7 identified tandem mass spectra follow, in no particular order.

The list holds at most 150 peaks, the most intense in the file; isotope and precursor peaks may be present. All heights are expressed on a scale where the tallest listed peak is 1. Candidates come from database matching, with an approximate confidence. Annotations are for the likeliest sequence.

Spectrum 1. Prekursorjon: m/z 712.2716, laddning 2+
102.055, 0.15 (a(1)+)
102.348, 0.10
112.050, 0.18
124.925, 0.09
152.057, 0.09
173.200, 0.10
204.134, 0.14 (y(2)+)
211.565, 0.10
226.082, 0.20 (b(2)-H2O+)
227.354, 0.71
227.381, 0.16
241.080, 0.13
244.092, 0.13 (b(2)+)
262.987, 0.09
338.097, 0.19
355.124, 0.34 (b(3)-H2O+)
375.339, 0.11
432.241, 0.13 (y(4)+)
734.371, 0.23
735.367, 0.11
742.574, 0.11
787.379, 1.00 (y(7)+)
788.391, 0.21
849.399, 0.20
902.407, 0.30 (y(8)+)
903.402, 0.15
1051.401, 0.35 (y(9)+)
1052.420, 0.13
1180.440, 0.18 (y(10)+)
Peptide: ENEC(+45.99)DPEEDLGK
Confidence: almost certain, 99%
Elemental formula: C55H86N14O26S2
Error: +0.5 ppm
Explained intensity: 48%
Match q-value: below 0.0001
From protein: Ubiquitin carboxyl-terminal hydrolase 1 (USP1, O94782)
Neutral mass: 1422.529 Da
Stretches of unproven order: E1-N2, P6-E8, D9-L10, G11-K12

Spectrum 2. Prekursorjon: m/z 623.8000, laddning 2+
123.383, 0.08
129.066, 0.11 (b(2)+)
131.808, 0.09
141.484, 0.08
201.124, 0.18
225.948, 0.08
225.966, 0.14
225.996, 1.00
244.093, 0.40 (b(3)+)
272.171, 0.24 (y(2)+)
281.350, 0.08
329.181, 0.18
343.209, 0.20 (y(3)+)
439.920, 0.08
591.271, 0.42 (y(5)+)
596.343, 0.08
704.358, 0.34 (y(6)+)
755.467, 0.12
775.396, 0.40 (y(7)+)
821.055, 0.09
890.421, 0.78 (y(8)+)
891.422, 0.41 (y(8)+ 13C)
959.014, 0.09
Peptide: GADIDALC(+45.99)VAPR
Confidence: almost certain, 99%
Elemental formula: C51H87N15O17S2
Error: +0.7 ppm
Explained intensity: 58%
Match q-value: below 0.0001
Neutral mass: 1245.585 Da
Stretches of unproven order: G1-A2, C8-V9, P11-R12

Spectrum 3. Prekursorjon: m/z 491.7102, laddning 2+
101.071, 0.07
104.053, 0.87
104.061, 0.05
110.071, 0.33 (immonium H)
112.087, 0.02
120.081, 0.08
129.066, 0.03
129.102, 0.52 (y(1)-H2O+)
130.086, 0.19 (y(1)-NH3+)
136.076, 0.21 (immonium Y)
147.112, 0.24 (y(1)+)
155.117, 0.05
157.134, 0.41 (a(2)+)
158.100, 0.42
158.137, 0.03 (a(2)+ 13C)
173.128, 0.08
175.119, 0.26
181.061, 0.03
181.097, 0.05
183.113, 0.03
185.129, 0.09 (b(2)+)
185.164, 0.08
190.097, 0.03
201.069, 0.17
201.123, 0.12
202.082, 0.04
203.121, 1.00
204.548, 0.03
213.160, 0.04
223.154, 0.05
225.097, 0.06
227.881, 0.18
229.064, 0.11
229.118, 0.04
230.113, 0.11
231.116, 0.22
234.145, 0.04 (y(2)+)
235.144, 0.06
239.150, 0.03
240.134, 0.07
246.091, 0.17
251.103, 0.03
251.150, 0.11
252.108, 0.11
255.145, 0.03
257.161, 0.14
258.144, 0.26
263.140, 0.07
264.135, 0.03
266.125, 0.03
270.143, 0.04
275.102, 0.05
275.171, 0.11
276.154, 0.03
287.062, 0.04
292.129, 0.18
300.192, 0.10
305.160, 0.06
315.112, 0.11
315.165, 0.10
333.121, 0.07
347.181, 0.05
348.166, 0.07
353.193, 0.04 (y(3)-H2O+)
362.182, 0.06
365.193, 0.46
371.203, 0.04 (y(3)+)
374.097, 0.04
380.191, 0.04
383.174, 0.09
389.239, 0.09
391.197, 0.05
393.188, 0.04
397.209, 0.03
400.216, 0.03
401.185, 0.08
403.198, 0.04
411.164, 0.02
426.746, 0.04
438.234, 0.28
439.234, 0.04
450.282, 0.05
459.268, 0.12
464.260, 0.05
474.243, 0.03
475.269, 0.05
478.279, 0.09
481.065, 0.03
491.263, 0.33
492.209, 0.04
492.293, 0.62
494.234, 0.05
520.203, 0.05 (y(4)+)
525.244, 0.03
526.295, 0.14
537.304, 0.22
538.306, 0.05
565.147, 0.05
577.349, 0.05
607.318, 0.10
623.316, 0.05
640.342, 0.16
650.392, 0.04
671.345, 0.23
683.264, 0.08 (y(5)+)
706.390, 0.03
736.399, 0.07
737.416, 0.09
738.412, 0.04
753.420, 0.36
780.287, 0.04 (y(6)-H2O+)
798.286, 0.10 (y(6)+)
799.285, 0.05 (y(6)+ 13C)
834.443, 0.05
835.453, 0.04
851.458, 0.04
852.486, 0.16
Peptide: ALDYC(+45.99)HSK
Confidence: almost certain, 99%
Elemental formula: C41H63N11O13S2
Error: +1.0 ppm
Explained intensity: 18%
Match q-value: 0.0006
From protein: Casein kinase II subunit alpha' (CSNK2A2, P19784)
Neutral mass: 981.406 Da
Stretches of unproven order: A1-L2

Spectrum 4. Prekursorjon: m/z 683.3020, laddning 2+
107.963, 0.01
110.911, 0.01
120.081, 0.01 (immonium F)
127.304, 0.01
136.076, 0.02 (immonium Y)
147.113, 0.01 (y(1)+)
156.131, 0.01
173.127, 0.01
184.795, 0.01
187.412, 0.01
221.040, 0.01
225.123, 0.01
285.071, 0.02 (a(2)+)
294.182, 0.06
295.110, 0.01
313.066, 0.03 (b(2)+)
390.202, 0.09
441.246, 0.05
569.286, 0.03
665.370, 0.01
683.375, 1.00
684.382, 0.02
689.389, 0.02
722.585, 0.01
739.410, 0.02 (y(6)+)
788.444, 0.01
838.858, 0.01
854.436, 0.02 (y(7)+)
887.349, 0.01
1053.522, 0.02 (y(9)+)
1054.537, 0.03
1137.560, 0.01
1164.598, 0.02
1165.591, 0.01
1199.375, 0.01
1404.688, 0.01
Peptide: YC(+45.99)AQDAFFQVK
Confidence: highly likely, 90%
Elemental formula: C62H88N14O17S2
Error: +0.1 ppm
Explained intensity: 9%
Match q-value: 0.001
From protein: Delta(3,5)-Delta(2,4)-dienoyl-CoA isomerase, mitochondrial (ECH1, Q13011)
Neutral mass: 1364.589 Da
Stretches of unproven order: Y1-C2, A3-Q4, A6-V10

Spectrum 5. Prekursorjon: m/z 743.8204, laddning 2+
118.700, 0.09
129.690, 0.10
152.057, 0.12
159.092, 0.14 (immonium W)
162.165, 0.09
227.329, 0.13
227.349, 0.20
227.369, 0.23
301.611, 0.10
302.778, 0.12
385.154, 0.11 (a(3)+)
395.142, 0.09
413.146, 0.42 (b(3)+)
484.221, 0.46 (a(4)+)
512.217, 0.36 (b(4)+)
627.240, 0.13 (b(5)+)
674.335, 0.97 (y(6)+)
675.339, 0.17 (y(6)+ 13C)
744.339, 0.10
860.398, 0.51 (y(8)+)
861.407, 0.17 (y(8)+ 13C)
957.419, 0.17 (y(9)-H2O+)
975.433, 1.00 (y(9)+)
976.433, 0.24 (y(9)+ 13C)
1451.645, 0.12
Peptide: (-17.03)-QDWVDGEPTEAEK
Confidence: highly likely, 90%
Elemental formula: C64H91N15O26
Error: +0.2 ppm
Explained intensity: 77%
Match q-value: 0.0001
From protein: DNA-dependent protein kinase catalytic subunit (PRKDC, P78527)
Neutral mass: 1485.626 Da
Stretches of unproven order: Q1-W3, G6-E7, P8-K13

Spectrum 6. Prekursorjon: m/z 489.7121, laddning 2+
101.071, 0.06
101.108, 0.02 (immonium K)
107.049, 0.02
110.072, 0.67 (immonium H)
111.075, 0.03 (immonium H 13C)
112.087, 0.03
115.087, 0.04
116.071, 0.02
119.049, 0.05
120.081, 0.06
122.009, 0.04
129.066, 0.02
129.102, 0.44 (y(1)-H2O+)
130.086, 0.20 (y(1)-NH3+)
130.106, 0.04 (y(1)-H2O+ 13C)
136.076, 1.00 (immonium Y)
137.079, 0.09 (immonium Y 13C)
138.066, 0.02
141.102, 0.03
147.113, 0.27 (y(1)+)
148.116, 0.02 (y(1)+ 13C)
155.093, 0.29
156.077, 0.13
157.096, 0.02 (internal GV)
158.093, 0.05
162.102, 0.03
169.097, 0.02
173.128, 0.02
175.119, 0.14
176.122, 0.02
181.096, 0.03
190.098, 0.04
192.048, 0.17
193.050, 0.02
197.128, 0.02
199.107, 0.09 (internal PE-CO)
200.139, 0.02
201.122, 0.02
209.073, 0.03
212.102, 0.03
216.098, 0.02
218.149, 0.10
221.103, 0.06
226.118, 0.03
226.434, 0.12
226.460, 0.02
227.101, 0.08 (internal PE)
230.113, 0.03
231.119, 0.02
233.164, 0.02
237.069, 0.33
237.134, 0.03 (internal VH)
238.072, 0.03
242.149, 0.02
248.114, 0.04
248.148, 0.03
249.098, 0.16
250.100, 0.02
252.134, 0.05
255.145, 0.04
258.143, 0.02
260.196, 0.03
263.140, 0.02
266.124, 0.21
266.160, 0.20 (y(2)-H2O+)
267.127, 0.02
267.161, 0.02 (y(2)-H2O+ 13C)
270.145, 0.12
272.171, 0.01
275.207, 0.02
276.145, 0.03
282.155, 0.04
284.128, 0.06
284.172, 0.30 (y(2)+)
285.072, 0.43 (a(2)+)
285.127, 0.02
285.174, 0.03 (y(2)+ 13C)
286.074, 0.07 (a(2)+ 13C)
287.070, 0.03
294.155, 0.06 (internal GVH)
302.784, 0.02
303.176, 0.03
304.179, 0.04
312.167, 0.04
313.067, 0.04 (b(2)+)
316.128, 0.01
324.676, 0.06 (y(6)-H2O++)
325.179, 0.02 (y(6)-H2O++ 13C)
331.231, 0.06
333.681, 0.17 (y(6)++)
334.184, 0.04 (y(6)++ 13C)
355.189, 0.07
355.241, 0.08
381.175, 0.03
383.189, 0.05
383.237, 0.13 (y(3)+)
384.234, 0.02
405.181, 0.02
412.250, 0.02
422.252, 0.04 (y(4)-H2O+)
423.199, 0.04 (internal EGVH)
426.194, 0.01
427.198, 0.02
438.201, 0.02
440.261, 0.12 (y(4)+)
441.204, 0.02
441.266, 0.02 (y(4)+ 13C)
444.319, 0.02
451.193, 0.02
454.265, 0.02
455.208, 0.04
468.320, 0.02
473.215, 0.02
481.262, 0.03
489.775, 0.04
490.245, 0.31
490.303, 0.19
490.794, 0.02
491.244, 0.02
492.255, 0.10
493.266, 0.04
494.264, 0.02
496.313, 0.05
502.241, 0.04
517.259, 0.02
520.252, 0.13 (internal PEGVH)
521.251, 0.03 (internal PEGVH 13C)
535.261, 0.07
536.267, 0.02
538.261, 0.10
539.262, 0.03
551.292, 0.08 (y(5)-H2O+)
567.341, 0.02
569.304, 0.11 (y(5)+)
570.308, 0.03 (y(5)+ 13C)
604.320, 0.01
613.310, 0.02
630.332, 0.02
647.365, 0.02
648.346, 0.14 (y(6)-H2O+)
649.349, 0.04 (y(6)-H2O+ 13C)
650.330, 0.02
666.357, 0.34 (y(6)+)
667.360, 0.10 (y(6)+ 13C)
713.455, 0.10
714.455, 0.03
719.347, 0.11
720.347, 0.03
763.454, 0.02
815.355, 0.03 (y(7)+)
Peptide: YC(+45.99)PEGVHK
Confidence: almost certain, 99%
Elemental formula: C42H63N11O12S2
Error: -0.3 ppm
Explained intensity: 52%
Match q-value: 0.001
From protein: Serine/threonine-protein kinase VRK1 (VRK1, Q99986)
Neutral mass: 977.410 Da
Stretches of unproven order: none

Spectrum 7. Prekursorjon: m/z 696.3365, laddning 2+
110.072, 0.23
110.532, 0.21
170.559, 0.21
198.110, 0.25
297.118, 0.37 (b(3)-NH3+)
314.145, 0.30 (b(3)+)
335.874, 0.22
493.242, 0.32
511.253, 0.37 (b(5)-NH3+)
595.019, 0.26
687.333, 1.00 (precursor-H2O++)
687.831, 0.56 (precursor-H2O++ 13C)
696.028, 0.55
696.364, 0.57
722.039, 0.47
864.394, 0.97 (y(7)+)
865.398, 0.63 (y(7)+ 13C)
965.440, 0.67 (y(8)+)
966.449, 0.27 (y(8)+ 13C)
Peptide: QGQITPTELC(+45.99)QK
Confidence: highly likely, 90%
Elemental formula: C57H98N16O20S2
Error: -0.0 ppm
Explained intensity: 61%
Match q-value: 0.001
From protein: Glutamyl-tRNA(Gln) amidotransferase subunit A, mitochondrial (QRSL1, Q9H0R6)
Neutral mass: 1390.658 Da
Stretches of unproven order: Q1-Q3, P6-K12

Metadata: Sample source (organism): Homo sapiens. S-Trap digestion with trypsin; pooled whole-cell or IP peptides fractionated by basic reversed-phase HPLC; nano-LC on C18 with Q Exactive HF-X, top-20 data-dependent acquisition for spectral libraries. Conditions of this sample: strain: HEK293T; material: whole-cell lysate; extract: none (whole-cell digest); pool: Control-PEROXO and HA-PEROXO cells combined, high pH fractionated. For digestion, trypsin was used. Run on Q Exactive HF-X.